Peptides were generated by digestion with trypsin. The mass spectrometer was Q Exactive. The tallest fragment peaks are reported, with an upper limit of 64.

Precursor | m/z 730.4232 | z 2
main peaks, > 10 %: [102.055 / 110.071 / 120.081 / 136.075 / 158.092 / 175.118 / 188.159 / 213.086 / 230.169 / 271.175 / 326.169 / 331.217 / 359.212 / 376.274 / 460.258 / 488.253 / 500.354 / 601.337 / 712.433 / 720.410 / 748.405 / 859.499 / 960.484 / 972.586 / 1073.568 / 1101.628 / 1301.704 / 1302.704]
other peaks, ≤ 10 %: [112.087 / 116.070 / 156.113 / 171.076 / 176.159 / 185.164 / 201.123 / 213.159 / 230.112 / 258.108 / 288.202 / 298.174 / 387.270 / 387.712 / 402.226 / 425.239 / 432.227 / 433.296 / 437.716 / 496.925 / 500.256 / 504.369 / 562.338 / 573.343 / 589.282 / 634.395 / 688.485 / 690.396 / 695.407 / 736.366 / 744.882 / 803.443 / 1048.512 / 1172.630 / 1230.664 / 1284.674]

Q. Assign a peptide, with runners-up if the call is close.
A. [TMT6plex]-EELFPDIVLR (very high)

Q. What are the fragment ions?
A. 500.354 y4, 175.118 y1, 960.484 b6, 230.169 whole tag, 748.405 b4, 488.253 b2, 601.337 b3, 359.212 b1, 213.086 internal PD, 1101.628 y9, 712.433 y6, 271.175 y2-NH3, 120.081 F immonium, 331.217 a1, 1073.568 b7, 972.586 y8, 326.169 internal PDI, 859.499 y7, 158.092 y1-NH3, 102.055 E immonium, 460.258 a2, 720.410 a4, 1172.630 b8, 573.343 a3, 425.239 internal PDIV, 185.164 internal IV-CO, 213.159 internal IV, 288.202 y2, 112.087 R-NH3 immonium, 387.270 y3, 695.407 y6-NH3

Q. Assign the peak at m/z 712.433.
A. m/z 712.433 is assigned as y6, that is, the last 6 residues (PDIVLR), charge 1+.